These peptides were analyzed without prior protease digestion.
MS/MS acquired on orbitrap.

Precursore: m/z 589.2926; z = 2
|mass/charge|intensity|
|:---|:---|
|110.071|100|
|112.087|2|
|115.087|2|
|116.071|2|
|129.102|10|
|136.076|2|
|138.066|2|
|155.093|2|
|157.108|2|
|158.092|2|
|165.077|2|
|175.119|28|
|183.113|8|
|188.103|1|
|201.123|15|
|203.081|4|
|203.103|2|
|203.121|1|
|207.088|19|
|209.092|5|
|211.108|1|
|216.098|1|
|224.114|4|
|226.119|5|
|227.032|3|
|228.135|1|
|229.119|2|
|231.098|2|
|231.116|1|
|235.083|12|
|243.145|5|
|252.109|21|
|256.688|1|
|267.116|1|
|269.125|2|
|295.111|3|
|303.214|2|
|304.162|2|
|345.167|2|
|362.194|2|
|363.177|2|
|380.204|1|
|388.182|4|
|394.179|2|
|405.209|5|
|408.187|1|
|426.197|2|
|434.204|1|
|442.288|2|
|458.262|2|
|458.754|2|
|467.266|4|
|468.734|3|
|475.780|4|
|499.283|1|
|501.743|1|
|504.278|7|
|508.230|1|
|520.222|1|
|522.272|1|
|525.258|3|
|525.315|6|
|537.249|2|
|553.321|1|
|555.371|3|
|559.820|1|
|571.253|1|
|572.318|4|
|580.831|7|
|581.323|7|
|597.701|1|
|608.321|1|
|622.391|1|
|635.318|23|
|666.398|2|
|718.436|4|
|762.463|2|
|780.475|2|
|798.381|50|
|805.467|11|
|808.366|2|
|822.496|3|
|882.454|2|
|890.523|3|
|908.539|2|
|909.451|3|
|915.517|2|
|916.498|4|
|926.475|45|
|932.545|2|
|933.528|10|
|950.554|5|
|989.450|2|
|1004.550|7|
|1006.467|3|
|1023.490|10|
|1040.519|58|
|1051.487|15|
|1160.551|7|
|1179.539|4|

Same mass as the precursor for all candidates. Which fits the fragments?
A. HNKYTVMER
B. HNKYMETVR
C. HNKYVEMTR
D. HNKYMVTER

Pick D, HNKYMVTER.

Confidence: near certain
Explained peaks:
ion	m/z
immonium H	110.071
y8	1040.519
y6	798.381
y7	926.475
y1	175.119
y5	635.318
b2	252.109
internal VT	201.123
b2-NH3	235.083
y8-NH3	1023.490
internal VT-H2O	183.113
y4	504.278
y3	405.209
internal NK	243.145
y3-NH3	388.182
a2	224.114
b4-H2O	525.258
y7-NH3	909.451
internal YM	295.111
y1-NH3	158.092
immonium Y	136.076
internal TE-CO	203.103
immonium R-NH3	112.087
y2	304.162
internal YMV	394.179
internal TE	231.098
b3-NH3	363.177
b3-H2O	362.194
y1-H2O	157.108
internal NKYM	537.249
internal MV-CO	203.121
internal KYMV	522.272
internal YM-CO	267.116
b3	380.204
internal MV	231.116